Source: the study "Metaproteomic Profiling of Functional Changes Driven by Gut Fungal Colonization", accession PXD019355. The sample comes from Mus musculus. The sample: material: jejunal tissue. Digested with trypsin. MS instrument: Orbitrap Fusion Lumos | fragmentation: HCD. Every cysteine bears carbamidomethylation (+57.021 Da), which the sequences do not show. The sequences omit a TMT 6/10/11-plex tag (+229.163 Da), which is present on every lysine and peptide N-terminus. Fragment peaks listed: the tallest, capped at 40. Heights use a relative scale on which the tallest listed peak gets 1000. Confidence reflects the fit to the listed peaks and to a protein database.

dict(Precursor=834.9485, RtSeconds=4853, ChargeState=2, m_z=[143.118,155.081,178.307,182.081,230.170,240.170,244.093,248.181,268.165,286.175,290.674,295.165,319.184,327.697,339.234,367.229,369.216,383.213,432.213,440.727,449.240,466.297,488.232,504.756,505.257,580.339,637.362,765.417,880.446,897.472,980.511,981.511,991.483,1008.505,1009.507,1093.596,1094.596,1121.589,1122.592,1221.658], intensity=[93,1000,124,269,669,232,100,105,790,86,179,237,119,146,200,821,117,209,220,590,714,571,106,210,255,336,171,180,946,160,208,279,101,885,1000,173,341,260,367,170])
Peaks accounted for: 182.081 -> y1 +Y; 295.165 -> y2 +L; 449.240 -> y4 +PG; 367.229 -> b1 +H; 466.297 -> b2 +V; 580.339 -> b3 +N; 637.362 -> b4 +G; 765.417 -> b5 +Q; 880.446 -> b6 +D; 440.727 -> b6++; 1008.505 -> b7 +Q; 504.756 -> b7++; 1121.589 -> b8 +I; 432.213 -> b6-NH3++; 991.483 -> b7-NH3; 339.234 -> a1; 980.511 -> a7; 1093.596 -> a8; 155.081 -> int(PG); 244.093 -> int(QD); 268.165 -> int(PGL); 230.170 -> whole tag; 505.257 -> b7++ isotope; 1009.507 -> b7 isotope
Matches:
1) HVNGQDQIVPGLY (99%)
PTMs: only the fixed ones
Formula: C72[13C]4H118N19[15N]O22
Precursor error: -0.6 ppm
Intensity explained: 79%
Backbone bonds with an ion: 11 of 12
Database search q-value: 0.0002
Source protein: Succinate dehydrogenase [ubiquinone] flavoprotein subunit, mitochondrial (Sdha, Q8K2B3)
Residues: 424-436
Neutral mass: 1667.882 Da
Specificity: one end was not made by the enzyme
Stretches of unproven order: P10-G11